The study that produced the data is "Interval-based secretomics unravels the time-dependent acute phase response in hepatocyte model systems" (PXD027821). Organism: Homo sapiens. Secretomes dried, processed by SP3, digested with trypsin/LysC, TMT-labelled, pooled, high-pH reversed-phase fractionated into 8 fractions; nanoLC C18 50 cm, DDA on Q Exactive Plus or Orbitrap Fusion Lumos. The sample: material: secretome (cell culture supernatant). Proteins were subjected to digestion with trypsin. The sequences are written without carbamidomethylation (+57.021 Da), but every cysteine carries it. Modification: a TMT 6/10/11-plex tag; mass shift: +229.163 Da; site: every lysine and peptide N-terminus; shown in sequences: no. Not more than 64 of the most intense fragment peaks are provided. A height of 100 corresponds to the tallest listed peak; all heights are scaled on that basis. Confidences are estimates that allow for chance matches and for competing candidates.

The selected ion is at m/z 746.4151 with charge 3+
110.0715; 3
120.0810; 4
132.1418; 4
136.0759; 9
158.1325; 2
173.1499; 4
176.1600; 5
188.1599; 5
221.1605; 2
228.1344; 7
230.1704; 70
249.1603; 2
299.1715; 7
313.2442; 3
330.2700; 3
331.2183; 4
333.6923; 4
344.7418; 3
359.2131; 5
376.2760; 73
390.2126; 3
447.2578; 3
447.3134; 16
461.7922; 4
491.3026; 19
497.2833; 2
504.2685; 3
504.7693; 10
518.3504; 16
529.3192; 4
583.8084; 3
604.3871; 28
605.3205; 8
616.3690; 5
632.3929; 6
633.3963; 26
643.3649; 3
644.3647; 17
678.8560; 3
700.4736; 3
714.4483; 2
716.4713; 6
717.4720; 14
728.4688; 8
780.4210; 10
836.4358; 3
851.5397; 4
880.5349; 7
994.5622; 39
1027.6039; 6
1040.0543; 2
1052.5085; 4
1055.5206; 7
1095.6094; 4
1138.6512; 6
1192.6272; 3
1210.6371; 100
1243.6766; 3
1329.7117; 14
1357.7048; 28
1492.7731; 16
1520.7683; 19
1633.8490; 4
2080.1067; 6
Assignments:
mz,ion
376.28,y1
491.30,y2
604.39,y3
717.47,y4
880.53,y5
1027.60,y6
1243.68,y8
359.21,b1
716.47,b2
994.56,b4
1095.61,b5
1210.64,b6
1357.70,b7
1520.77,b8
1633.85,b9
1192.63,b6-H2O
331.22,a1
851.54,a3
1329.71,a7
1492.77,a8
120.08,immonium F
136.08,immonium Y
230.17,whole tag
Sequence: EKYDTDFYILDK (confidence 99%)
Modified residues: only the fixed ones
Chemical formula: C96[13C]12H164N17[15N]3O30
Calculated monoisotopic mass: 2236.2236 Da
Precursor error: -0.1 ppm
Intensity explained: 67%
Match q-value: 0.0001
Source protein: Aspartate--tRNA ligase, cytoplasmic (DARS1, P14868)
Location: 382-393
Organism: Homo sapiens
Stretches of unproven order: Y3-D4